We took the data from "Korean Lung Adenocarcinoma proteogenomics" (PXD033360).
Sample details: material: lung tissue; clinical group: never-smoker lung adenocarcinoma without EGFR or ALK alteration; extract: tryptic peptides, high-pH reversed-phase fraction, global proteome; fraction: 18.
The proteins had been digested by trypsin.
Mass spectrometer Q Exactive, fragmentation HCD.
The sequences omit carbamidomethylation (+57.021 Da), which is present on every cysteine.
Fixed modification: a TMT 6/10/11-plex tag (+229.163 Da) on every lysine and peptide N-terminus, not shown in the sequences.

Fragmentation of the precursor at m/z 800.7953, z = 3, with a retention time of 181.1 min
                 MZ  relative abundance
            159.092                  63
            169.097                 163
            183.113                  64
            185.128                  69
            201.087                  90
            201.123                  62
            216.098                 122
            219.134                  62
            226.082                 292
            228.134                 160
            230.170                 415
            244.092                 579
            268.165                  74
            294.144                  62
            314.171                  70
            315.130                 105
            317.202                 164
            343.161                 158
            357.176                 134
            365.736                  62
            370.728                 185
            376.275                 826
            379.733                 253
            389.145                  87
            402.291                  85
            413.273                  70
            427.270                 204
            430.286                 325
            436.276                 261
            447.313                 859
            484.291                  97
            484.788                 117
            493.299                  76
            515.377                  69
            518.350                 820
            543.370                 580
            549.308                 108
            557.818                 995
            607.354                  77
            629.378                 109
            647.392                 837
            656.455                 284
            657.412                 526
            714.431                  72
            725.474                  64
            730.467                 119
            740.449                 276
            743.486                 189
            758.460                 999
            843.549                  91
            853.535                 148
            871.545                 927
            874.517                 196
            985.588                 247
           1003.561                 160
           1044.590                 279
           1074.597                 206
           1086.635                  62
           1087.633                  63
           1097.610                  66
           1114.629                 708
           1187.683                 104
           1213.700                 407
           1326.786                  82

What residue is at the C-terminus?
K = lysine.

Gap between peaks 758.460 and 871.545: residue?
A gap of 113.085 fits leucine or isoleucine (L/I), residue mass 113.084.

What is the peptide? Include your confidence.
SILNTINEVIAENLEAAK
Confidence: 99%

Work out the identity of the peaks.
185.128 internal IA | 201.087 internal AE | 216.098 internal NT | 226.082 internal NE-H2O | 228.134 internal LN | 230.170 tag ion | 244.092 internal NE | 314.171 internal IAE | 315.130 internal AEN | 317.202 b1 | 343.161 internal NEV | 357.176 internal INE | 376.275 y1 | 402.291 a2 | 430.286 b2 | 447.313 y2 | 515.377 a3 | 518.350 y3 | 543.370 b3 | 629.378 y4-H2O | 647.392 y4 | 657.412 b4 | 730.467 a5 | 740.449 b5-H2O | 758.460 b5 | 843.549 a6 | 853.535 b6-H2O | 871.545 b6 | 874.517 y6 | 985.588 b7 | 1003.561 y7 | 1074.597 y8 | 1086.635 a8 | 1087.633 a8 iso1 | 1097.610 b8-NH3 | 1114.629 b8 | 1187.683 y9 | 1213.700 b9 | 1326.786 b10

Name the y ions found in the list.
y1, y2, y3, y4, y6, y7, y8 and y9.